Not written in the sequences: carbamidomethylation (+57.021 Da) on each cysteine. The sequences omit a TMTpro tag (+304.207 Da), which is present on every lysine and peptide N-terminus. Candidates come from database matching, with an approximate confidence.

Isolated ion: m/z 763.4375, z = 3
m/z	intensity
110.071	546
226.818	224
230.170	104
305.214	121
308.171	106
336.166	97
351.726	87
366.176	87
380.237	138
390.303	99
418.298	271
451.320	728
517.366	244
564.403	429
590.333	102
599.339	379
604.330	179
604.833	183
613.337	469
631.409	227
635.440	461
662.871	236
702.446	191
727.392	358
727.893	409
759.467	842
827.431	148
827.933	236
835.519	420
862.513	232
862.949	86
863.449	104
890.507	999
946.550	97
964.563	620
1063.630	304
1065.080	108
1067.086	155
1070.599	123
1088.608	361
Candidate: LVNAGMPTHVEAEALK
Match probability: 99%
Other candidates: none
Molecular formula: C89[13C]14H172N22[15N]4O29S | Calculated monoisotopic mass: 2287.2855 Da | Error: +2.2 ppm | Intensity explained: 88% | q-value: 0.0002 | Neutral mass: 2287.291 Da | Order taken from the database: P7-T8, A12-E13
Assignments: 110.07 Imm-H, 305.21 intact tag, 336.17 int. PTH, 366.18 int. HVE, 390.30 a1, 418.30 b1, 451.32 y1, 517.37 b2, 564.40 y2, 604.33 b9-H2O(2+), 604.83 b9-H2O(2+)+i, 613.34 b9(2+), 631.41 b3, 635.44 y3, 662.87 b10(2+), 702.45 b4, 727.39 b11(2+), 727.89 b11(2+)+i, 759.47 b5, 827.43 b13(2+), 827.93 b13(2+)+i, 835.52 y5, 862.51 a6, 862.95 b14(2+), 863.45 b14(2+)+i, 890.51 b6, 946.55 y6-H2O, 964.56 y6, 1063.63 y7, 1070.60 b8-H2O, 1088.61 b8

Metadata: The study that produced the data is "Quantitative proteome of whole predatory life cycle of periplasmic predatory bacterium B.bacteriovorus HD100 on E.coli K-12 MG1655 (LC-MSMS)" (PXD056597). Sample origin: Bdellovibrio bacteriovorus HD100. The sample: strain: HD100 and K-12 MG1655; material: cell pellet; genotype: wild type; medium: Ca/HEPES buffer. Digestion was done with trypsin. These spectra were measured on Orbitrap Fusion Lumos.